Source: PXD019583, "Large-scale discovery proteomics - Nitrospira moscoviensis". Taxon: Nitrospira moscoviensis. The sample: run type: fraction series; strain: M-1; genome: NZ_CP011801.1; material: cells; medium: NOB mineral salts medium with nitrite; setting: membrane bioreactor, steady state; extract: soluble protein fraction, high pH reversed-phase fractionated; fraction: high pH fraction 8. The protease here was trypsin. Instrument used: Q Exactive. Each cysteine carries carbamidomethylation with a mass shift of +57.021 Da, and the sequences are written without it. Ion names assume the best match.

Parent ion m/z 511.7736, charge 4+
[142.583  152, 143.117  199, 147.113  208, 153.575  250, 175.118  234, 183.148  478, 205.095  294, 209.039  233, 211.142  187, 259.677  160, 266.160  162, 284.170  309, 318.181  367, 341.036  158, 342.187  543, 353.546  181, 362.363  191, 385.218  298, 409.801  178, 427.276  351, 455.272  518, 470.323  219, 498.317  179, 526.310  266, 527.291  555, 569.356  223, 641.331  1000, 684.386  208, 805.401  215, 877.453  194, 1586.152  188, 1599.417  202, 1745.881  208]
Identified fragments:
y1 147.113
y2 284.170
y3 385.218
y5 527.291
y7 805.401
b3 342.187
b4 455.272
b5 526.310
b6 641.331
y2-18 266.160
a4 427.276
a5 498.317
int PI-28 183.148
int FG 205.095
int PI 211.142
int IFG 318.181
First choice: RGQIADPIFGLAFMAATHK (high, 99%)
Mods: none | Formula: C93H146N26O24S | Theoretical neutral mass: 2043.0724 Da | Precursor error: -3.5 ppm | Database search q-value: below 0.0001 | From protein: Novel STAND NTPase 5 domain-containing protein (NITMOv2_0746, A0A0K2G995) | Location: 623-641 | Organism: Nitrospira moscoviensis | Neutral mass: 2043.065 Da | Residues whose order the peaks leave open: R1-Q3, P7-A12, F13-M14